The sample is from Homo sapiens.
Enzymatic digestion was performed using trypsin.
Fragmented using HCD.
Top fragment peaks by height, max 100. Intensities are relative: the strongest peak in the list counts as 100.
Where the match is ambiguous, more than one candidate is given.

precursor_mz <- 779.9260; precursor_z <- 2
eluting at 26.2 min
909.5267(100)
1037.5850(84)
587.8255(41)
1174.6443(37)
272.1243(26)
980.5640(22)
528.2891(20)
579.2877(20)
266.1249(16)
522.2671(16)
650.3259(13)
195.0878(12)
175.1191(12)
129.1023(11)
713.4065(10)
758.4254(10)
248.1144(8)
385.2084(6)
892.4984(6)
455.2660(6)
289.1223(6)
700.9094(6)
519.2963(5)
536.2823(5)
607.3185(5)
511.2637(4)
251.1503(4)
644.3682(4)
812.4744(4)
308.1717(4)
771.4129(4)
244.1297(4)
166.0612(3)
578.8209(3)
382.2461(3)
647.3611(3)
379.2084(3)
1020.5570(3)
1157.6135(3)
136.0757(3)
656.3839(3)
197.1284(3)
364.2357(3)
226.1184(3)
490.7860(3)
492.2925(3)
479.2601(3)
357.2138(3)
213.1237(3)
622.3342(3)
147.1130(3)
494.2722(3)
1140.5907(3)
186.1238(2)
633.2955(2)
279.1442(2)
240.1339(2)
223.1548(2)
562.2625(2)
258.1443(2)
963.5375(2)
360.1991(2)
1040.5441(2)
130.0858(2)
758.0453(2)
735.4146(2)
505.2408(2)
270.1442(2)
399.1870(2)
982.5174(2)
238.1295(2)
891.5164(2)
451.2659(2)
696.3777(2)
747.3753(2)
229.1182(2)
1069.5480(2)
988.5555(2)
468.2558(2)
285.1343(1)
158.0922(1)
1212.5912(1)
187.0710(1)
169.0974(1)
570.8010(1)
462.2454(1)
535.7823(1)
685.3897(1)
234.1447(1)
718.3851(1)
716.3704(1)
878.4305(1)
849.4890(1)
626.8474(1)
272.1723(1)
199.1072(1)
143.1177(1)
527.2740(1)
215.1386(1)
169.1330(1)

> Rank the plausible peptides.
[Carbamyl]-DLIHGAPVGKPAANR 99%

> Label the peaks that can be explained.
175.1191 -> y1+, 360.1991 -> y3+, 528.2891 -> y5+, 656.3839 -> y6+, 713.4065 -> y7+, 812.4744 -> y8+, 909.5267 -> y9+, 455.2660 -> y9++, 980.5640 -> y10+, 490.7860 -> y10++, 1037.5850 -> y11+, 519.2963 -> y11++, 1174.6443 -> y12+, 587.8255 -> y12++, 644.3682 -> y13++, 700.9094 -> y14++, 272.1243 -> b2+, 385.2084 -> b3+, 522.2671 -> b4+, 579.2877 -> b5+, 650.3259 -> b6+, 747.3753 -> b7+, 158.0922 -> y1-NH3+, 511.2637 -> y5-NH3+, 696.3777 -> y7-NH3+, 892.4984 -> y9-NH3+, 963.5375 -> y10-NH3+, 1020.5570 -> y11-NH3+, 1157.6135 -> y12-NH3+, 626.8474 -> b13-H2O++, 244.1297 -> a2+, 357.2138 -> a3+, 494.2722 -> a4+, 622.3342 -> a6+, 771.4129 -> prec-NH3++, 169.0974 -> int. AP, 169.1330 -> int. PV-CO, 186.1238 -> int. GK, 195.0878 -> int. HG, 197.1284 -> int. PV, 223.1548 -> int. IH-CO, 226.1184 -> int. GAP, 240.1339 -> int. PAA, 251.1503 -> int. IH, 266.1249 -> int. HGA, 308.1717 -> int. IHG, 364.2357 -> int. LIH, 379.2084 -> int. IHGA, 382.2461 -> int. PVGK